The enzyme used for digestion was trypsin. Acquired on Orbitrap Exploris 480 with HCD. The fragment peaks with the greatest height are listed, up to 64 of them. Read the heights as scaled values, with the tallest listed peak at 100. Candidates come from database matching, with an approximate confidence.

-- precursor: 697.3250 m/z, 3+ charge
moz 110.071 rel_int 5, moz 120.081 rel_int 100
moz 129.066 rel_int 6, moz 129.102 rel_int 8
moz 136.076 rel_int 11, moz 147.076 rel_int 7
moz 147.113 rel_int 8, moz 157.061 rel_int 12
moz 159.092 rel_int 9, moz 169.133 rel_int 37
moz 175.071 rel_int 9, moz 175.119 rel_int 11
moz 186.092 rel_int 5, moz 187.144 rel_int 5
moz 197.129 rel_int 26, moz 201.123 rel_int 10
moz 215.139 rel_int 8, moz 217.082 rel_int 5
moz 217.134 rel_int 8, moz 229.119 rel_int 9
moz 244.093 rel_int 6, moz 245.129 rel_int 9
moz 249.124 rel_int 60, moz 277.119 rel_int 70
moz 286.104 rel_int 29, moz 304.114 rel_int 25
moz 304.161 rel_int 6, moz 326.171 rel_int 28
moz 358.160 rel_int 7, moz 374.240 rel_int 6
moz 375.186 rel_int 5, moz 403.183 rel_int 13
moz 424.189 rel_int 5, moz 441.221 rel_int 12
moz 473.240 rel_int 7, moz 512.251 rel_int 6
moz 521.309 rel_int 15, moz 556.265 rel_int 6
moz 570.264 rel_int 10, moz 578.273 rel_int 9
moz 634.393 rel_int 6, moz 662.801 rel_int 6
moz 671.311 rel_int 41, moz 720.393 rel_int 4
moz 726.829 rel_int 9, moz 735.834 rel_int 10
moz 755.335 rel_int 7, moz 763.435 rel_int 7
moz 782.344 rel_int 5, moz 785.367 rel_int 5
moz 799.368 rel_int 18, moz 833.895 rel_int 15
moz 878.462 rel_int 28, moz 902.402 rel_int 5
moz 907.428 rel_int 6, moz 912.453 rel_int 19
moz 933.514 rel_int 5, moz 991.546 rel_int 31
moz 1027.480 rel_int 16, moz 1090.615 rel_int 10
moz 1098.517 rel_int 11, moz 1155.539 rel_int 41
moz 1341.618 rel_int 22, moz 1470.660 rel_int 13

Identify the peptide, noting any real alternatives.
FEFPVEWGADLQTEHER
Conf.: very high

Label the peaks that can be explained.
120.081	Imm-F
277.119	b2
249.124	a2
1155.539	y10
671.311	y5
169.133	internal PV-28
326.171	internal PVE
197.129	internal PV
1341.618	y11
912.453	y7
799.368	y6
1027.480	y8
833.895	y14(2+)
1470.660	y12
441.221	y3
1098.517	y9
175.119	y1
201.123	internal VE-28
735.834	y12(2+)
570.264	y4
578.273	y10(2+)
229.119	internal VE
726.829	y12-18(2+)
159.092	Imm-W
245.129	internal FP
217.134	internal FP-28
473.240	internal EFPV
304.161	y2
662.801	y11-17(2+)
907.428	y15(2+)
556.265	y14(3+)
129.066	internal GA
244.093	internal GAD
512.251	internal PVEW
785.367	y13(2+)
110.071	Imm-H
782.344	y6-17
424.189	b3